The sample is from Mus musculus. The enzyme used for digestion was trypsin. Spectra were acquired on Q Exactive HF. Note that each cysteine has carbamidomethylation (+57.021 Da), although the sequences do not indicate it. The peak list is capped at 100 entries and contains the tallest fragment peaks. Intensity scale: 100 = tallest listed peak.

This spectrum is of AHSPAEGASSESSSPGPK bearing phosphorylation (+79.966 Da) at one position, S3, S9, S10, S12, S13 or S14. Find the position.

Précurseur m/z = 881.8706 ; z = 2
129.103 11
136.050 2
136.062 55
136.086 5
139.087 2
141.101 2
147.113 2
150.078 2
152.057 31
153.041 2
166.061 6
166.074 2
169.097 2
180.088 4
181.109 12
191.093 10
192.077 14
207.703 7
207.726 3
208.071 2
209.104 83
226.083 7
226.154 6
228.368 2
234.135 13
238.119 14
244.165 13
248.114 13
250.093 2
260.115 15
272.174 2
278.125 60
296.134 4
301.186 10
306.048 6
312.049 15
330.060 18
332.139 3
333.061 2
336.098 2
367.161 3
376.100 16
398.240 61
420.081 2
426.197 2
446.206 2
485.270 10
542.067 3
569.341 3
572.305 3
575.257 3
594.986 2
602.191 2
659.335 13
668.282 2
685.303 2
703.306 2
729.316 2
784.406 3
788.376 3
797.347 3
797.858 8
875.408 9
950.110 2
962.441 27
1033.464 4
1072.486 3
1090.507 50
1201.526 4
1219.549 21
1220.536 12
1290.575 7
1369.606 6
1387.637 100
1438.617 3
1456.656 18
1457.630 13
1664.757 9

AHS[Phospho]PAEGASSESSSPGPK, modified at S3. With the modification on S3 there is a fit to y10+ at 962.441, y12+ at 1090.507 and y15+ at 1387.637; with it on S9 there is not. Judged by y10+ at 962.441, y12+ at 1090.507 and y15+ at 1387.637, the fit is to S3 and not to S10. A fit to y10+ at 962.441, y12+ at 1090.507 and y15+ at 1387.637 is obtained with S3 and not with S12.

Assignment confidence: confident
Marked peaks: [(129.103, "y1-H2O+"), (141.101, "int PA-CO"), (147.113, "y1+"), (169.097, "int PA"), (181.109, "a2+"), (191.093, "b2-H2O+"), (209.104, "b2+"), (226.154, "y2-H2O+"), (244.165, "y2+"), (278.125, "b3-H3PO4+"), (301.186, "y3+"), (336.098, "int S[Phospho]PA"), (376.100, "b3+"), (398.240, "y4+"), (426.197, "int PAEGA"), (446.206, "b5-H3PO4+"), (485.270, "y5+"), (572.305, "y6+"), (575.257, "b6-H3PO4+"), (659.335, "y7+"), (685.303, "y15-H2O++"), (703.306, "b8-H3PO4+"), (788.376, "y8+"), (797.347, "y17-H3PO4++"), (875.408, "y9+"), (962.441, "y10+"), (1033.464, "y11+"), (1072.486, "y12-H2O+"), (1090.507, "y12+"), (1201.526, "y13-H2O+"), (1219.549, "y13+"), (1290.575, "y14+"), (1369.606, "y15-H2O+"), (1387.637, "y15+"), (1456.656, "y16-H3PO4+")]